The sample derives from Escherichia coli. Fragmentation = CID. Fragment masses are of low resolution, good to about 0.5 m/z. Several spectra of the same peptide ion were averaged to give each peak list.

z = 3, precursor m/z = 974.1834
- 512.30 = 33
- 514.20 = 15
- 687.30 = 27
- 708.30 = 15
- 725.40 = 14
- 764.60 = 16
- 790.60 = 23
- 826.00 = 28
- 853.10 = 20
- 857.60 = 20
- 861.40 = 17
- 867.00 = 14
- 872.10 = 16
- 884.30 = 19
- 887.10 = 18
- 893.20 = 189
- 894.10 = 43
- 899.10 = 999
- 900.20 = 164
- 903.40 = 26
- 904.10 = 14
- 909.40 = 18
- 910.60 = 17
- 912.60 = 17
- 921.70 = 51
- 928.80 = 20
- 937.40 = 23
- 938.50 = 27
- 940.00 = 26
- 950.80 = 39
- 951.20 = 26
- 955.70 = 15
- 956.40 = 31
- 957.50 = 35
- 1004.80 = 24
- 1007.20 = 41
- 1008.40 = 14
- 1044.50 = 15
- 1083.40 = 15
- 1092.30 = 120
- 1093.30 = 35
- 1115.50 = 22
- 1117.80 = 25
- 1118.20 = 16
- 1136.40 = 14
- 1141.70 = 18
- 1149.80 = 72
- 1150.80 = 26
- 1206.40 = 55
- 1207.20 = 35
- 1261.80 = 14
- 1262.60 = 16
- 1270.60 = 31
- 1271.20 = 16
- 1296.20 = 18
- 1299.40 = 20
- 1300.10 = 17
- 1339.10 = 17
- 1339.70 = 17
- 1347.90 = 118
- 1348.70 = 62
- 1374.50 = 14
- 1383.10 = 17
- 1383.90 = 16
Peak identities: 687.30 = y6, 1115.50 = y11, 857.60 = y16 2+, 893.20 = y17 2+, 950.80 = y18 2+, 1007.20 = y19 2+, 1092.30 = y21 2+, 1149.80 = y22 2+, 1206.40 = y23 2+, 1299.40 = y24 2+, 1347.90 = y25 2+, 899.10 = y25 3+, 903.40 = b16 2+, 1117.80 = b21 2+, 956.40 = y9-NH3
Proposed sequence: LLPWIDGLLDAGEKHFAATGKPLFSSH (secure, 99%)
PTMs: none
Formula: C137H206N34O37
Order not fixed by the main ion series: G7-L8, G12-F16, A17-K21, P22-H27